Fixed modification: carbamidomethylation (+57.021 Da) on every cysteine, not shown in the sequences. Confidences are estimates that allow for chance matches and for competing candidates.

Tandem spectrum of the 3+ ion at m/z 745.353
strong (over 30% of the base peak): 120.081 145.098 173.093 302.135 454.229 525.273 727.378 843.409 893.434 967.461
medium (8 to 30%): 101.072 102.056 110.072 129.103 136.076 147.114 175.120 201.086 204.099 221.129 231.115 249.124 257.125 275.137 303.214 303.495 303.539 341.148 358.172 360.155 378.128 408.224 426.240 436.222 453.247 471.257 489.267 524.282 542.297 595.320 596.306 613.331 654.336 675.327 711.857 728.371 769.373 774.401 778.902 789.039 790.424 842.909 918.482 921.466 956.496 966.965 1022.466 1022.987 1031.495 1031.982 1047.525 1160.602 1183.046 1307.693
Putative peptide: TAEFTFDDFLEQMEQVRK
P(correct): 0.99
Calculated mass: 2233.0361 Da; Intensity explained: 54%; Backbone bonds with an ion: 13 of 17; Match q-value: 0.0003
Identified fragments: 145.098 a2; 173.093 b2; 893.434 y14^2+; 120.081 F immonium; 967.461 y15^2+ iso1; 302.135 b3; 843.409 y13^2+ iso1; 966.965 y15^2+; 1031.495 y16^2+; 1047.525 y8; 842.909 y13^2+; 769.373 y12^2+; 249.124 int. FT; 918.482 y7; 102.056 E immonium; 101.072 Q immonium; 129.103 y1-H2O; 1160.602 y9; 1022.987 y16-NH3^2+; 790.424 y6; 303.214 y2; 1022.466 y16-H2O^2+; 201.086 int. AE; 711.857 y11^2+; 1307.693 y10; 378.128 int. FDD; 221.129 int. FT-CO; 654.336 y10^2+; 147.114 y1; 231.115 int. FT-H2O

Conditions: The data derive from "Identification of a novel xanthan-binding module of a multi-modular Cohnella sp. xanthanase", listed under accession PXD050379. Sampled organism(s): Cohnella sp. The sample: strain: 56 VKM B-36720; genome: JAZDQE000000000; material: culture supernatant (secretome); extract: in-gel tryptic digest. The sample was digested using trypsin. Fragment spectra were generated by HCD and measured on Q Exactive HF.